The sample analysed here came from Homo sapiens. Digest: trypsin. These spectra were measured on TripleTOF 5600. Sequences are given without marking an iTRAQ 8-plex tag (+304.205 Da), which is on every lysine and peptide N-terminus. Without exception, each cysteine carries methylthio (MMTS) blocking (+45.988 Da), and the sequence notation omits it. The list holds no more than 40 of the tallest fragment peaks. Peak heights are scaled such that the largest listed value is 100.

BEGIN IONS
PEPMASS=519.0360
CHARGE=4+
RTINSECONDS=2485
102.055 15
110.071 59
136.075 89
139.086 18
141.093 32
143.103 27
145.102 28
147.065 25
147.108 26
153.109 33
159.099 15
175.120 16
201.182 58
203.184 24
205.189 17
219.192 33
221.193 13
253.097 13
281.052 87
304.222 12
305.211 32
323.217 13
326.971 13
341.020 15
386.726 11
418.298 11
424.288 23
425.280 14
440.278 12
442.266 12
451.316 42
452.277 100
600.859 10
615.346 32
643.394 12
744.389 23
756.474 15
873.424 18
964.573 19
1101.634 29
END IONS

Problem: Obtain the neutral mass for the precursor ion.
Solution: First m/z − 1.00728, then × 4: 2072.115 Da.

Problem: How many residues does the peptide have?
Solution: Residues: 11.

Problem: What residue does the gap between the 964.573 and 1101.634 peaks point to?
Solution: Gap: 137.061 | Match: histidine (H) | Residue mass: 137.059

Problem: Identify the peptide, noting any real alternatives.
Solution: {"FYEEVHDLERK": "99%"}

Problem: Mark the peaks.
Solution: 451.316 -> y1 +K | 425.280 -> y4++ +LER | 964.573 -> y5 +D | 1101.634 -> y6 +H | 600.859 -> y7++ +V | 452.277 -> b1 +F | 615.346 -> b2 +Y | 744.389 -> b3 +E | 873.424 -> b4 +E | 424.288 -> a1 | 102.055 -> Imm-E | 110.071 -> Imm-H | 136.075 -> Imm-Y | 305.211 -> cleaved tag